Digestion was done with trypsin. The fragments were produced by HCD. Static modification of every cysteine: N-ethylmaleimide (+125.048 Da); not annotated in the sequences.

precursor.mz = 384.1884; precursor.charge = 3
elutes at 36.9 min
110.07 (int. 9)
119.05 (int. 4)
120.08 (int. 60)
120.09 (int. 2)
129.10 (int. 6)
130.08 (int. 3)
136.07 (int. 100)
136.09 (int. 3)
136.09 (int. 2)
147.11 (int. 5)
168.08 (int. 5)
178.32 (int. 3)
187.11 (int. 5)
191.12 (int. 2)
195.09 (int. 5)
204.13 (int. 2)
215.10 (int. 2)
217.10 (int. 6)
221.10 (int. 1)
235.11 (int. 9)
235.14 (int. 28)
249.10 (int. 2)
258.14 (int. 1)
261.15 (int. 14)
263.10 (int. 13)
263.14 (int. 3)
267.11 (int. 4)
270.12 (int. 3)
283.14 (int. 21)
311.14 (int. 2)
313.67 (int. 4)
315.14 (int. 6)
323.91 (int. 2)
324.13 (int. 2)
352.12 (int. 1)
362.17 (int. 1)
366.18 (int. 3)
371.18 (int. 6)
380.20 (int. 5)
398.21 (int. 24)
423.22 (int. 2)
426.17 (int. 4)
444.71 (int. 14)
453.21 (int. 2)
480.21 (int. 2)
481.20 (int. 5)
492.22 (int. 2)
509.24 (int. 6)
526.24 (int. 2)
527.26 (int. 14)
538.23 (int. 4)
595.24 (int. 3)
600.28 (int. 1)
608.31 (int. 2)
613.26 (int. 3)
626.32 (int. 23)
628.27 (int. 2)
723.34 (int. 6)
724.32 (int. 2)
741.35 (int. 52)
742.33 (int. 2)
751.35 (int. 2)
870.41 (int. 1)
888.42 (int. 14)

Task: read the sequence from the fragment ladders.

Precursor m/z 384.1884, charge 3+, neutral mass 1149.543 Da.

Start at 19.018 (water plus a proton) and follow the y series from the C-terminus:
y1 147.11: +128.09 = K
y2 204.13: +57.02 = G
y3 261.15: +57.02 = G
y4 398.21: +137.06 = H
y5 527.26: +129.05 = E
y6 626.32: +99.06 = V
y7 741.35: +115.03 = D
y8 888.42: +147.07 = F
Going from the last y ion to the whole peptide (MH+): 262.13 = a gap (could be V + Y, in either order)

Reading, N- to C-terminus: <262.13>FDVEHGGK (unresolved stretches are given as masses).

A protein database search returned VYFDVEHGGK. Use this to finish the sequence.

262.13: VY, 262.132 by calculation
Calculated mass 1149.545 Da; observed 1149.543 Da.

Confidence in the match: 99%
Ion assignments: 147.11 y1; 204.13 y2; 261.15 y3; 398.21 y4; 527.26 y5; 626.32 y6; 313.67 y6 2+; 741.35 y7; 371.18 y7 2+; 888.42 y8; 444.71 y8 2+; 526.24 y9 2+; 263.14 b2; 129.10 y1-H2O; 130.08 y1-NH3; 187.11 y2-NH3; 380.20 y4-H2O; 509.24 y5-H2O; 608.31 y6-H2O; 723.34 y7-H2O; 724.32 y7-NH3; 362.17 y7-H2O 2+; 870.41 y8-H2O; 235.14 a2; 195.09 int HG; 215.10 int DV; 235.11 int FD-CO; 249.10 int EH-H2O; 263.10 int FD; 267.11 int EH; 283.14 int YF-CO; 311.14 int YF; 324.13 int EHG; 366.18 int VEH; 426.17 int YFD; 481.20 int DVEH; 110.07 H immonium; 120.08 F immonium; 136.07 Y immonium